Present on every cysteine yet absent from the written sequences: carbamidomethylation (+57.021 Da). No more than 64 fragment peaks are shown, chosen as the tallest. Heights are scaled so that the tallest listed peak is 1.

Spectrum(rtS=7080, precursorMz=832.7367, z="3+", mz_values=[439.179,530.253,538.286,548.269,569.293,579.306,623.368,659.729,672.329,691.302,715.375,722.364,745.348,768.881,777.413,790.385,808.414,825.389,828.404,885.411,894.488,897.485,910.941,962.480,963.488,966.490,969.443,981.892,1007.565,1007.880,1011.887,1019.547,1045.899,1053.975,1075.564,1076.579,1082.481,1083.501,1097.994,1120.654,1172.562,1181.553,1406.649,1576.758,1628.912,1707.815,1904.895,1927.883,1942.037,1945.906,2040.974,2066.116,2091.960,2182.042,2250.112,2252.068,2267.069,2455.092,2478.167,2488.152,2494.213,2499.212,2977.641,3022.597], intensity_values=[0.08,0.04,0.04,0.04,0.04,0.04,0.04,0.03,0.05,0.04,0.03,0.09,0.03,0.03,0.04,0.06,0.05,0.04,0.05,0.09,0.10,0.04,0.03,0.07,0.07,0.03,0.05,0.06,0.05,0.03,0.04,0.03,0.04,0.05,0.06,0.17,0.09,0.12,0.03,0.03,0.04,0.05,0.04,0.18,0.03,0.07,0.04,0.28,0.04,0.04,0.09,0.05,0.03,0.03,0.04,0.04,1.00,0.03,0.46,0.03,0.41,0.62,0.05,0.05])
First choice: QTPEIGYMPGHLTWYFGEELK
Probability: 0.90
PTMs: none
Precursor error: +2.1 ppm
Explained intensity: 33%
Backbone bonds with an ion: 7 of 20
From protein: Protein/nucleic acid deglycase HchA (hchA, Q8XB78)
Species: Escherichia coli
Precursor neutral mass: 2495.188 Da
Peak assignments: 439.179: b4-NH3 | 569.293: b5 | 691.302: int PEIGYM | 722.364: y6 | 1172.562: y9 | 1576.758: y13 | 1707.815: y14 | 1904.895: b16-NH3 | 1927.883: y16 | 2040.974: y17 | 2267.069: y19

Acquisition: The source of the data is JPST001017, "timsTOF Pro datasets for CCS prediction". Origin (species): Escherichia coli. Sample conditions: run type: fraction series; extract: tryptic digest, SCX StageTip fractionation; fraction: SCX fraction 1. Digestion was done with trypsin. Spectra were acquired on timsTOF Pro.